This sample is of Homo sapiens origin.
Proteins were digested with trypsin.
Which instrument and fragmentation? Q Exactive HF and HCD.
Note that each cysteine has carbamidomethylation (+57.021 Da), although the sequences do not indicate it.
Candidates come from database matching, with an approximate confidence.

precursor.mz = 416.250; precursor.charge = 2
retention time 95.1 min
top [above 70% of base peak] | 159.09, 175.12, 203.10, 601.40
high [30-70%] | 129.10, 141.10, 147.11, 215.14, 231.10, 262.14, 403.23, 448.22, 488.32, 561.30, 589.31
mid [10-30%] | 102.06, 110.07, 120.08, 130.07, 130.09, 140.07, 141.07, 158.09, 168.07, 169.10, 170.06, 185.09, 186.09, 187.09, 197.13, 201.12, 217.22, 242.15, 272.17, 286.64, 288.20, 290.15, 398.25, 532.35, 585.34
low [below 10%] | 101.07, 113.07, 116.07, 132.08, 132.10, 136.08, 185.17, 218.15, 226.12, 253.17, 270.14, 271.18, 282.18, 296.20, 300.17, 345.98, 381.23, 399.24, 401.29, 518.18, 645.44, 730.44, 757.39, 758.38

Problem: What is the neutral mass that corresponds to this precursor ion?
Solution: Mass (neutral) 830.485 Da, computed as (m/z − 1.00728) × 2.

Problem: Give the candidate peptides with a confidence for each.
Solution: TELSLLR [99%]

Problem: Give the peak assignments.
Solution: imm E at 102.06, y1-NH3 at 158.09, y1 at 175.12, a2 at 203.10, b2 at 231.10, y2-NH3 at 271.18, y2 at 288.20, y3 at 401.29, y4 at 488.32, y5 at 601.40, y6 at 730.44

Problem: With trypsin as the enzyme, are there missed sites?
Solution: Zero.

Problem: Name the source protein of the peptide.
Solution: Transmembrane anterior posterior transformation protein 1 homolog (TAPT1, Q6NXT6), residues 66 to 72.

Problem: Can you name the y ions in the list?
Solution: y1, y2, y3, y4, y5 and y6.

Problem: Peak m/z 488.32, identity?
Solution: m/z: 488.32 | Ion: y4 | Description: the last 4 residues (SLLR), charge 1+